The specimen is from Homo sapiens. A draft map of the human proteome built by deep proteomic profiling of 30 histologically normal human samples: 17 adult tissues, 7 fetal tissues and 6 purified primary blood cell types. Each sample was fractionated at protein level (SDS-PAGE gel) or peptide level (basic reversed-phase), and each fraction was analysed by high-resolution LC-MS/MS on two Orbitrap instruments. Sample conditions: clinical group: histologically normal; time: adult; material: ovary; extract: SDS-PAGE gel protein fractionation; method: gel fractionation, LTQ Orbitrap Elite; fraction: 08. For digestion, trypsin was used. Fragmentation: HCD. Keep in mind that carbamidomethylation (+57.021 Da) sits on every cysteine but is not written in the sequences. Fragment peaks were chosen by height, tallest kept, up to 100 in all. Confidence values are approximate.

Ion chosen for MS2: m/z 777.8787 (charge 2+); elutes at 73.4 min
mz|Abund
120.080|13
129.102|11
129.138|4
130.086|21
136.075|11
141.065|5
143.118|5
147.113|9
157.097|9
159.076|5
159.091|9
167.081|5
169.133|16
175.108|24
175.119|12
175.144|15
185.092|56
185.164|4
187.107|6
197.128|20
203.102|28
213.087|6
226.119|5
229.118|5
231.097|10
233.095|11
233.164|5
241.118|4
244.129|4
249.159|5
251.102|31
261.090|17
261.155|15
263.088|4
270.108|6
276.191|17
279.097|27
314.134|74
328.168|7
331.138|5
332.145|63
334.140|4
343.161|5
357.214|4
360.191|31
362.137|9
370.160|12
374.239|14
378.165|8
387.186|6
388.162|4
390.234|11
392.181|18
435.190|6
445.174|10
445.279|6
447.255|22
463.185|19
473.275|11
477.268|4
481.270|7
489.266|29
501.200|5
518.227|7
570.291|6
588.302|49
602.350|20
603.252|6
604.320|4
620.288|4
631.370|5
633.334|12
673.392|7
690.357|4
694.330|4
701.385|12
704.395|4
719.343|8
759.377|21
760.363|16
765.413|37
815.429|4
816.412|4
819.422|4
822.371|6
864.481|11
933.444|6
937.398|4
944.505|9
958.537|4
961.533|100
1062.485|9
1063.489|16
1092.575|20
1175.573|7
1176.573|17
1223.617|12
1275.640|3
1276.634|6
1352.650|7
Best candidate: TTEMMPVYLDLNK
Confidence: 0.99
PTMs: none
Molecular formula: C68H111N15O22S2
Calculated mass: 1553.7470 Da
Backbone bonds with an ion: 11 of 12
Protein match: E3 ISG15--protein ligase HERC5 (HERC5, Q9UII4)
Order not shown by the fragments: none
Marked peaks: 129.10 [y1-H2O] | 130.09 [y1-NH3] | 136.08 [immonium Y] | 147.11 [y1] | 169.13 [int(PV-CO)] | 175.11 [a2] | 185.09 [b2-H2O] | 197.13 [int(PV)] | 203.10 [b2] | 213.09 [int(TE-H2O)] | 229.12 [int(LD)] | 231.10 [int(TE)] | 233.10 [int(EM-CO)] | 244.13 [y2-NH3] | 261.09 [int(EM)] | 261.16 [y2] | 263.09 [int(MM)] | 314.13 [b3-H2O] | 328.17 [int(MPV)] | 332.15 [b3] | 343.16 [int(DLN)] | 357.21 [y3-NH3] | 360.19 [int(PVY)] | 362.14 [int(TEM)] | 374.24 [y3] | 392.18 [int(YLD)] | 435.19 [a4] | 445.17 [b4-H2O] | 463.19 [b4] | 473.28 [int(PVYL)] | 481.27 [y8++] | 489.27 [y4] | 588.30 [int(PVYLD)] | 602.35 [y5] | 701.39 [int(PVYLDL)] | 765.41 [y6] | 864.48 [y7] | 944.51 [y8-NH3] | 961.53 [y8] | 1092.58 [y9] | 1223.62 [y10] | 1352.65 [y11]